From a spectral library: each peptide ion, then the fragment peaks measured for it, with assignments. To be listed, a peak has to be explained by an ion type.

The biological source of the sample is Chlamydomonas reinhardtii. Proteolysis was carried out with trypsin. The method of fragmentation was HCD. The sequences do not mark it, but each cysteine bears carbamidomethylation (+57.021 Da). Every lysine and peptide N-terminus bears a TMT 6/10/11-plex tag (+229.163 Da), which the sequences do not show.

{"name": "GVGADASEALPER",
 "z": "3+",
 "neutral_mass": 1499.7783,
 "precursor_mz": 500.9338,
 "ions": [[112.087, 20, "Imm-R-NH3"], [141.065, 48, "int(AS-H2O)"], [158.092, 34, "y1-NH3"], [159.076, 36, "int(AS)"], [175.118, 331, "y1"], [187.071, 26, "int(AD)"], [189.086, 55, "int(SE-CO)"], [199.071, 82, "int(SE-H2O)"], [199.107, 51, "int(PE-CO)"], [201.086, 19, "int(EA)"], [201.110, 75, "y3^2+"], [217.081, 97, "int(SE)"], [227.102, 102, "int(PE)"], [230.169, 79, "tag ion"], [244.092, 28, "int(GAD)"], [270.107, 33, "int(ASE-H2O)"], [287.134, 37, "y2-NH3"], [287.191, 59, "b1"], [288.118, 54, "int(ASE)"], [304.160, 43, "y2"], [358.264, 64, "a2"], [383.203, 23, "y3-H2O"], [384.186, 271, "y3-NH3"], [386.258, 136, "b2"], [401.213, 554, "y3"], [443.280, 246, "b3"], [486.322, 82, "a4"], [497.270, 27, "y4-NH3"], [514.294, 108, "y4"], [514.317, 164, "b4"], [585.333, 463, "y5"], [629.343, 1000, "b5"], [672.387, 30, "a6"], [696.364, 50, "y6-H2O"], [700.380, 237, "b6"], [714.375, 155, "y6"], [759.416, 29, "a7"], [769.401, 227, "b7-H2O"], [783.396, 18, "y7-H2O"], [787.412, 94, "b7"], [801.407, 129, "y7"], [888.461, 20, "a8"], [898.442, 24, "b8-H2O"], [916.453, 86, "b8"], [987.491, 37, "b9"]]}
P(correct): 0.99

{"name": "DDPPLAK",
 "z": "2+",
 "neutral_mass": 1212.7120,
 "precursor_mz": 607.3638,
 "ions": [[230.169, 333, "tag ion"], [308.195, 12, "int(PPL)"], [345.196, 161, "b1"], [376.274, 218, "y1"], [377.753, 48, "y5^2+"], [379.232, 15, "int(PPLA)"], [442.211, 15, "b2-H2O"], [447.311, 161, "y2"], [460.222, 1000, "b2"], [557.274, 18, "b3"], [560.393, 52, "y3"], [657.447, 179, "y4"], [739.416, 11, "a5"], [754.500, 686, "y5"], [767.406, 17, "b5"], [869.525, 12, "y6"]]}
P(correct): 0.99

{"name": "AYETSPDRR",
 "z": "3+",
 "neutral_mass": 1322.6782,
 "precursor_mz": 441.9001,
 "ions": [[112.087, 176, "Imm-R-NH3"], [136.075, 490, "Imm-Y"], [158.092, 67, "y1-NH3"], [166.113, 1000, "y2^2+"], [167.081, 54, "int(SP-H2O)"], [175.118, 769, "y1"], [185.091, 56, "int(SP)"], [213.086, 89, "int(PD)"], [230.169, 372, "tag ion"], [263.639, 187, "y4-NH3^2+"], [265.117, 70, "int(YE-CO)"], [272.152, 183, "y4^2+"], [273.212, 100, "a1"], [293.112, 49, "int(YE)"], [301.206, 394, "b1"], [313.209, 70, "y2-H2O"], [314.193, 256, "y2-NH3"], [315.668, 75, "y5^2+"], [331.219, 181, "y2"], [366.192, 186, "y6^2+"], [369.188, 66, "int(PDR)"], [429.218, 98, "y3-NH3"], [436.274, 166, "a2"], [464.269, 719, "b2"], [512.245, 65, "y8^2+"], [525.288, 107, "y4-H2O"], [526.271, 319, "y4-NH3"], [543.297, 47, "y4"], [565.317, 191, "a3"], [593.311, 686, "b3"], [613.303, 127, "y5-NH3"], [666.363, 65, "a4"], [676.349, 170, "b4-H2O"], [694.359, 185, "b4"], [714.352, 99, "y6-NH3"], [753.394, 46, "a5"], [763.381, 41, "b5-H2O"], [781.391, 77, "b5"], [843.394, 47, "y7-NH3"], [993.471, 68, "b7"]]}
P(correct): 0.99

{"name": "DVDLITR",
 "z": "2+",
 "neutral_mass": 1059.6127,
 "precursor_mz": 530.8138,
 "ions": [[112.087, 81, "Imm-R-NH3"], [158.092, 184, "y1-NH3"], [175.118, 629, "y1"], [215.102, 53, "int(VD)"], [230.170, 365, "tag ion"], [259.139, 190, "y2-NH3"], [276.166, 67, "y2"], [328.186, 27, "int(VDL)"], [345.196, 214, "b1"], [416.268, 64, "a2"], [444.264, 59, "b2"], [502.333, 616, "y4"], [559.291, 1000, "b3"], [617.357, 78, "y5"], [644.381, 55, "a4"], [672.374, 656, "b4"], [716.428, 275, "y6"], [757.463, 26, "a5"], [785.456, 170, "b5"]]}
P(correct): 0.95

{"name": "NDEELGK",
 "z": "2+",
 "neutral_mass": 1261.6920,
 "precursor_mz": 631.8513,
 "ions": [[230.169, 1000, "tag ion"], [316.215, 25, "a1"], [344.211, 113, "b1"], [376.274, 359, "y1"], [433.295, 248, "y2"], [459.238, 263, "b2"], [546.380, 214, "y3"], [560.287, 43, "a3"], [588.282, 148, "b3"], [623.338, 209, "prec-NH3^2+"], [675.419, 46, "y4"], [689.328, 138, "a4"], [717.323, 344, "b4"], [802.411, 25, "a5"], [804.468, 174, "y5"], [830.404, 151, "b5"], [887.424, 30, "b6"], [919.487, 113, "y6"]]}
P(correct): 0.99

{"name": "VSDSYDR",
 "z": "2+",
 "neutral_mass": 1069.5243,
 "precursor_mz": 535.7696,
 "ions": [[112.087, 143, "Imm-R-NH3"], [136.075, 347, "Imm-Y"], [157.108, 35, "y1-H2O"], [158.092, 181, "y1-NH3"], [175.118, 1000, "y1"], [203.066, 14, "int(SD)"], [223.107, 47, "int(SY-CO)"], [230.169, 508, "tag ion"], [251.101, 46, "int(SY)"], [272.087, 16, "int(SDS-H2O)"], [273.118, 138, "y2-NH3"], [279.097, 36, "int(YD)"], [290.097, 47, "int(SDS)"], [301.242, 138, "a1"], [329.237, 168, "b1"], [366.129, 13, "int(DSY)"], [416.270, 71, "b2"], [436.182, 34, "y3-NH3"], [453.208, 20, "y3"], [513.286, 17, "b3-H2O"], [522.230, 31, "y4-H2O"], [523.211, 32, "y4-NH3"], [526.762, 54, "prec-H2O^2+"], [531.296, 559, "b3"], [540.239, 650, "y4"], [590.333, 39, "a4"], [600.317, 39, "b4-H2O"], [618.328, 334, "b4"], [655.266, 36, "y5"], [742.298, 152, "y6"], [753.395, 93, "a5"], [763.382, 14, "b5-H2O"], [781.392, 97, "b5"], [896.418, 236, "b6"]]}
P(correct): 0.99